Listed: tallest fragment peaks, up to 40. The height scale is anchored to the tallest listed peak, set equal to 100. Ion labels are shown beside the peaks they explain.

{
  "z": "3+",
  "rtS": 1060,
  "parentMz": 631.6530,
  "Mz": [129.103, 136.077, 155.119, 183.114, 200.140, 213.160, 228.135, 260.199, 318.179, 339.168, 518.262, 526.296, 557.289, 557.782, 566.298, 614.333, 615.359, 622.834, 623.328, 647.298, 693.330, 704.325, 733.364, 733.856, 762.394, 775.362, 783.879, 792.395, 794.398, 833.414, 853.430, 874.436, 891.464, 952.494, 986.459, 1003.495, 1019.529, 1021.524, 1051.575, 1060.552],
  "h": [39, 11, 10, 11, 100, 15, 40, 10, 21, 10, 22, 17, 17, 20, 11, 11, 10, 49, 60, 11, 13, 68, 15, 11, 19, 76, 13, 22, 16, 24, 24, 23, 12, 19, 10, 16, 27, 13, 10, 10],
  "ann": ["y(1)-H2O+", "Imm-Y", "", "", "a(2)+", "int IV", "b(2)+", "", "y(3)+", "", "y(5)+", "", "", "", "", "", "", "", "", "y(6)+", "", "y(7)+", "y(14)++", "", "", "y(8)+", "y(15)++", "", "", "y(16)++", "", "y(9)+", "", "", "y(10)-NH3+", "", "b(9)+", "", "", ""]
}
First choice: NIVTKNGYEVAGEAENGK, 0.99
Chemical formula: C80H129N23O30
Calculated mass: 1891.9276 Da
Share of listed intensity explained: 55%
Bond coverage: 9 of 17
Precursor neutral mass: 1891.937 Da
Order not shown by the fragments: N1-I2, K5-E9, A14-E15, N16-K18

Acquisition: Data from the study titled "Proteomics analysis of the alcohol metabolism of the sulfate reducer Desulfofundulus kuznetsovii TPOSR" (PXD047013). Sample organism: Desulfofundulus sp. TPOSR. Conditions of this sample: strain: TPOSR (DSM 110707); genome: GCF_011393055.1; material: cells; treatment: lactate (20 mM) as electron donor; time: mid-exponential phase. Digest: trypsin. Note that the data were acquired on Orbitrap Exploris 480 with HCD fragmentation.